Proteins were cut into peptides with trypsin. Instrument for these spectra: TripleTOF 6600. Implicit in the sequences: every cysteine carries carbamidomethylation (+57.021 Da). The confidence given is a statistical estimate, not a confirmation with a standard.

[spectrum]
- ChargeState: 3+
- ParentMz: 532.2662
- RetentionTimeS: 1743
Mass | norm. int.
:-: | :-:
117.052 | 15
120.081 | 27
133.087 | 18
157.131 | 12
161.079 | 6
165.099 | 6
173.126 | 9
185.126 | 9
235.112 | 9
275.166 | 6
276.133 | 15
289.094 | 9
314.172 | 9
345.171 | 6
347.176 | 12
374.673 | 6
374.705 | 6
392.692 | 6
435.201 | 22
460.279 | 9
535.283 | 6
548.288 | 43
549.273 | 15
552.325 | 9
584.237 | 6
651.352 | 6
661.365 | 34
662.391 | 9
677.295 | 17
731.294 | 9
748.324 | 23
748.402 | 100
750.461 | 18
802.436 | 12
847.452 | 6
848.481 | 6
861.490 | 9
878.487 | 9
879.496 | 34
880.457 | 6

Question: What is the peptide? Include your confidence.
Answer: FQAQSDAVSLICGAK
ID confidence: near certain

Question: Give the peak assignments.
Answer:
Imm-F: 120.081
y3: 275.166
b2: 276.133
int. CGA: 289.094
b3: 347.176
y7²⁺: 374.705
y4: 435.201
y5: 548.288
y6: 661.365
b6: 677.295
b7-NH3: 731.294
b7: 748.324
y7: 748.402

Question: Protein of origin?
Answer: 26S proteasome non-ATPase regulatory subunit 4 homolog (LOC101496369, A0A1S2YSV6), residues 26 to 40.